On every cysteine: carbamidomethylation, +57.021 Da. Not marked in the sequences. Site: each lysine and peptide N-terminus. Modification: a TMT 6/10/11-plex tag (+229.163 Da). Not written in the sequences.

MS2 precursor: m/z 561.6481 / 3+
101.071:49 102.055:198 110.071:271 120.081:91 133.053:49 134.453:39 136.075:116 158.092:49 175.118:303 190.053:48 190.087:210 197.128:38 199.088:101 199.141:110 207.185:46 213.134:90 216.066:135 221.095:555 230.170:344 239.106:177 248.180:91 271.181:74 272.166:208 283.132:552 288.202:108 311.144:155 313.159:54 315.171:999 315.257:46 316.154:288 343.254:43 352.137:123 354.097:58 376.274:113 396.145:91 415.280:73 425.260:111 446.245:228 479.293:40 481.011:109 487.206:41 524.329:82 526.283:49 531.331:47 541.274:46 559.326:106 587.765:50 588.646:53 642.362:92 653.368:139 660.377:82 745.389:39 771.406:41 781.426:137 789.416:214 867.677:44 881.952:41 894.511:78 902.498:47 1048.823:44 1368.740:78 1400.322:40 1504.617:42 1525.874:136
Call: SEITELQEVHIR - almost certain, 99%
Modified residues: only the fixed ones
Molecular formula: C70[13C]4H124N19[15N]O24
Backbone bonds with an ion: 10 of 11
What each peak is:
175.12,y1
288.20,y2
425.26,y3
213.13,y3(2+)
524.33,y4
653.37,y5
781.43,y6
894.51,y7
446.25,b2
559.33,b3
660.38,b4
789.42,b5
902.50,b6
158.09,y1-NH3
642.36,b4-H2O
771.41,b5-H2O
531.33,a3
101.07,imm(Q)
102.06,imm(E)
110.07,imm(H)
230.17,cleaved tag

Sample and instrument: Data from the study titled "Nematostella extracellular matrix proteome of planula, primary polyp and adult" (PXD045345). Organism: Nematostella vectensis. The protein sample was treated with trypsin for digestion. The instrument in this experiment was Q Exactive.